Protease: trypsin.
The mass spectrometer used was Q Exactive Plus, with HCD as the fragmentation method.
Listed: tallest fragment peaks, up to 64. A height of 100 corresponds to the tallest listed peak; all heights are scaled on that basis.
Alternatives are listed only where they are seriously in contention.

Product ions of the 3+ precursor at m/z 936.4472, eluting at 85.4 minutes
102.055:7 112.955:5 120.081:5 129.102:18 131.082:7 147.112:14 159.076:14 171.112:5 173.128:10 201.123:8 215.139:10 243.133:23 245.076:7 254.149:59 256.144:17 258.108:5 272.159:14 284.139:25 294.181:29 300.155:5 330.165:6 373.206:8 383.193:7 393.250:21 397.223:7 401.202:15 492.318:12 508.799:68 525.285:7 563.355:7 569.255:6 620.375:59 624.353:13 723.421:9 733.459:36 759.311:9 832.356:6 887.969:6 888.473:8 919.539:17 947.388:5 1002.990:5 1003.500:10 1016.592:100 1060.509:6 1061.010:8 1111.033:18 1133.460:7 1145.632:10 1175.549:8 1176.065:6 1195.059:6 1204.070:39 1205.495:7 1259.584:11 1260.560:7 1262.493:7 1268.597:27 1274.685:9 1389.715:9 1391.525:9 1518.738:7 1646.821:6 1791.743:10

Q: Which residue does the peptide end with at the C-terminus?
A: K (lysine).

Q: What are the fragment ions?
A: E immonium (102.055); F immonium (120.081); y1-H2O (129.102); a2 (131.082); y1 (147.112); b2 (159.076); internal LG (171.112); internal SI-CO (173.128); internal SI (201.123); internal IE-CO (215.139); internal IE (243.133); internal ED (245.076); b3-H2O (254.149); internal PW-CO (256.144); internal QE (258.108); b3 (272.159); internal PW (284.139); y2 (294.181); internal IEG (300.155); internal SIE (330.165); a4 (373.206); b4-H2O (383.193); y3 (393.250); internal PWL (397.223); b4 (401.202); y4 (492.318); y9++ (508.799); internal PWLGA (525.285); y5 (563.355); b6-H2O (569.255); y6 (620.375); internal PWLGAV (624.353); y7 (733.459); y8 (919.539); y17++ (1002.990); y17++ isotope (1003.500); y9 (1016.592); y18++ (1060.509); y18++ isotope (1061.010); y19++ (1111.033); y10 (1145.632); y20++ (1175.549); y21-H2O++ (1195.059); y21++ (1204.070); y22-H2O++ (1259.584); y22++ (1268.597); y11 (1274.685); y12 (1389.715); y13 (1518.738); y14 (1646.821); b16 (1791.743)

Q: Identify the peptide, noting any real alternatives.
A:
  ASIEGETDTEKQEDEEPWLGAVVFK	99%

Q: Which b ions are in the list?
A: b2, b3, b4 and b16.